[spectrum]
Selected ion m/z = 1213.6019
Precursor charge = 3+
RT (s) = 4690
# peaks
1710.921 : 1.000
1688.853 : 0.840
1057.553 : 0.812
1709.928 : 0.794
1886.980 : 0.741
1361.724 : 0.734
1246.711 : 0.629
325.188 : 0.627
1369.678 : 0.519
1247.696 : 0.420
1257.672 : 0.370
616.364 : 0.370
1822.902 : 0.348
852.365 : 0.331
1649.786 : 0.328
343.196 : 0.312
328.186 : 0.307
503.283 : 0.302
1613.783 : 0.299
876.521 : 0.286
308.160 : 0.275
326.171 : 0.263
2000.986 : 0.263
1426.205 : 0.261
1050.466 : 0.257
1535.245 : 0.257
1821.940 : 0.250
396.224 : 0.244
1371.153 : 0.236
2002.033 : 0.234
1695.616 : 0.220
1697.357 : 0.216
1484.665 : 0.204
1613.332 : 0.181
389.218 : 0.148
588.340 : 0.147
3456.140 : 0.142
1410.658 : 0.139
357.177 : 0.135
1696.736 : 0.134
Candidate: QTIAGTTDLPC(cam)EITHNPTPTEDEIQFILNEIK
ID confidence: probable, 90%
Mods: carbamidomethylation on C11 | Chemical formula: C158H252N40O56S | Intensity explained: 47% | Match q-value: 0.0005 | Protein: Glycerol-3-phosphate dehydrogenase (Gpo1, Q7K569) | Position in protein: 342-373 | Organism: Drosophila melanogaster | Measured neutral mass: 3637.784 Da
Peak assignments: [(503.283, "y(4)"), (616.364, "y(5)"), (876.521, "y(7)"), (1246.711, "y(10)"), (1361.724, "y(11)"), (1688.853, "y(14)"), (1886.980, "y(16)"), (2000.986, "y(17)"), (1369.678, "y(23)^2"), (1426.205, "y(24)^2"), (343.196, "b(3)"), (325.188, "b(3)-18"), (326.171, "b(3)-17"), (396.224, "b(4)-18"), (1484.665, "b(14)-17"), (357.177, "internal LNE"), (389.218, "internal IQF")]

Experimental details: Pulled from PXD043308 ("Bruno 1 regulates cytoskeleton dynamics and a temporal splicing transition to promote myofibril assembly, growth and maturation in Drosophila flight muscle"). Sample species: Drosophila melanogaster. Sample conditions: material: flight muscle. Peptides were generated by digestion with trypsin. The fragmentation method was HCD, and the measurements were made on Q Exactive HF.